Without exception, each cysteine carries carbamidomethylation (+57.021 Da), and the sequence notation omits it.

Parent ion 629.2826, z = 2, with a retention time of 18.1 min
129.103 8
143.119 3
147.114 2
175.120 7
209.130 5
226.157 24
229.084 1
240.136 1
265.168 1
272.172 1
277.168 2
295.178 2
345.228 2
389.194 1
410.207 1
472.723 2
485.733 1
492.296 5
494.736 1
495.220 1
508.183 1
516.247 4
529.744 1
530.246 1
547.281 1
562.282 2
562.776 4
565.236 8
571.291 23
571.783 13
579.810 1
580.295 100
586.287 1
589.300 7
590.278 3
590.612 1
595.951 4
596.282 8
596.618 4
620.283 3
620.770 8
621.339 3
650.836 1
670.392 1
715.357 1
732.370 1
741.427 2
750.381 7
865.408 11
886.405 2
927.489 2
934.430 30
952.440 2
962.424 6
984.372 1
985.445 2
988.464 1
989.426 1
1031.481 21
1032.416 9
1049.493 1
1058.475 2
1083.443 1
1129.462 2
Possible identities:
  KPS(+79.97)DEEFAVR - confident, 99%
Calculated monoisotopic mass: 1256.5438 Da
Precursor error: +5.4 ppm
Matched intensity: 67%
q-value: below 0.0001
Protein match: Rho guanine nucleotide exchange factor 7 (Arhgef7, Q9ES28)
Residues: 671-680
Taxon: Mus musculus
Precursor neutral mass: 1256.551 Da
Peak identities:
| m/z | ion |
|---|---|
| 175.120 | y1 |
| 345.228 | y3 |
| 492.296 | y4 |
| 621.339 | y5 |
| 750.381 | y6 |
| 865.408 | y7 |
| 1032.416 | y8 |
| 1129.462 | y9 |
| 565.236 | y9^2 |
| 226.157 | b2 |
| 508.183 | b4 |
| 984.372 | b8 |
| 1083.443 | b9 |
| 732.370 | y6-18 |
| 934.430 | y8-98 |
| 1031.481 | y9-98 |
| 516.247 | y9-98^2 |
| 209.130 | b2-17 |
| 295.178 | b3-98 |
| 410.207 | b4-98 |
| 886.405 | b8-98 |
| 580.295 | prec-98^2 |
| 620.283 | prec-18^2 |
| 620.770 | prec-17^2 |

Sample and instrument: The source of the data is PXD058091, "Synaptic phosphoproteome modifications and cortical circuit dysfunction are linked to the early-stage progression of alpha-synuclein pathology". Taxon: Mus musculus. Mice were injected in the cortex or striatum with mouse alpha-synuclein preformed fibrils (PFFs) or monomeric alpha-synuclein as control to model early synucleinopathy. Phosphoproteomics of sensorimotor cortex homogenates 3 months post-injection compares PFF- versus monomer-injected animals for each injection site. Protein cleavage by trypsin. Acquisition: HCD on Orbitrap Fusion Lumos.